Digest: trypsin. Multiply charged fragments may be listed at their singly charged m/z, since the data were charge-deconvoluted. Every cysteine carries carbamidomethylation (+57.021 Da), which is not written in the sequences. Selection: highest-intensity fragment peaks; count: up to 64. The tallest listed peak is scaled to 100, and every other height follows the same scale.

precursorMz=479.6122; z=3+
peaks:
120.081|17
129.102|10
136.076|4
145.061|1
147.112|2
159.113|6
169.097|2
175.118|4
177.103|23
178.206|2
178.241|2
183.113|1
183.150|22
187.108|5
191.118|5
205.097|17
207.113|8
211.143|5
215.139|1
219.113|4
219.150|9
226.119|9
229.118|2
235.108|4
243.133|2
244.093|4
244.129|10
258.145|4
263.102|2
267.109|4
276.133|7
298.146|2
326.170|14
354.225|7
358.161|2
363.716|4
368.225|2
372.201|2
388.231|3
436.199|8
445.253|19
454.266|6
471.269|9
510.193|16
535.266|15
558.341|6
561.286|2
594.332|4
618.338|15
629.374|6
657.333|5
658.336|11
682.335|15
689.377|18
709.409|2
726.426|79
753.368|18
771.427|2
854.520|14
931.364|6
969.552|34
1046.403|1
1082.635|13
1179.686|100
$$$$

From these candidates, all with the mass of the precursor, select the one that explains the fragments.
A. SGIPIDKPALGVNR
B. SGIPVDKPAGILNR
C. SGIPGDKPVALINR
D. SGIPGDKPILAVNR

A; SGIPIDKPALGVNR. Totals of matched b and y ions: 13 for A, 6 for B, 5 for C and 6 for D.

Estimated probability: 99%
Fragment matches: 145.061 b2+, 169.097 int PA, 175.118 y1+, 183.150 int IP-CO, 211.143 int IP, 229.118 int ID, 244.129 int DK, 258.145 b3+, 326.170 int PID, 363.716 y7++, 388.231 y3+, 445.253 y4+, 454.266 int PIDK, 558.341 y5+, 629.374 y6+, 726.426 y7+, 854.520 y8+, 969.552 y9+, 1082.635 y10+, 1179.686 y11+